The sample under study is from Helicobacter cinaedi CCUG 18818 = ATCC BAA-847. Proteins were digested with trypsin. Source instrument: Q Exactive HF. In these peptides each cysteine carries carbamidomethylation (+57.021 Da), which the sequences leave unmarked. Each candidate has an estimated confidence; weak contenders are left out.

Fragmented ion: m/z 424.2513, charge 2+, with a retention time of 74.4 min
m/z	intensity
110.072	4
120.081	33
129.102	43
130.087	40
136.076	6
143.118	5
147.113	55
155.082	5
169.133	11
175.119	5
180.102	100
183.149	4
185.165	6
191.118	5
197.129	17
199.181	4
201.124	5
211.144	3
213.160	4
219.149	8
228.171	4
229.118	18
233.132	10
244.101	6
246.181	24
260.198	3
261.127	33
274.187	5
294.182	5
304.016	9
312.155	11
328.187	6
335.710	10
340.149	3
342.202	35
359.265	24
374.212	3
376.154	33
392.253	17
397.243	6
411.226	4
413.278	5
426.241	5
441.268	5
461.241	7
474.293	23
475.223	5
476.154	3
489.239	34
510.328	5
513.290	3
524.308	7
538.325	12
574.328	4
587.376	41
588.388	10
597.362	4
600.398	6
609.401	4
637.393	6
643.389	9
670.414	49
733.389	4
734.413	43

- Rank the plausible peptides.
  {"IM(ox)IDLVK": 0.99}

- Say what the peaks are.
  147.113	y1
246.181	y2
359.265	y3
474.293	y4
587.376	y5
734.413	y6
261.127	b2
374.212	b3
489.239	b4
129.102	y1-H2O
130.087	y1-NH3
228.171	y2-H2O
670.414	y6-CH4SO
197.129	b2-CH4SO
538.325	b5-CH4SO
637.393	b6-CH4SO
233.132	a2
461.241	a4
392.253	precursor-CH4SO^2
328.187	DLV internal
342.202	IDL internal
376.154	M(ox)ID internal
441.268	IDLV internal

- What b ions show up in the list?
  b2, b3 and b4.

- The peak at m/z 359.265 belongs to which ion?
  Identity of m/z 359.265: y3 - the last 3 residues (LVK), charge 1+.

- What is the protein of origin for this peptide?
  Isocitrate dehydrogenase [NADP] (HCBAA847_2314, A0AAI8MQD2), residues 491 to 497; it is shared, with other genes numbering 1.

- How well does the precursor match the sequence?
  Theoretical m/z = 424.2515, thus error = -0.5 ppm.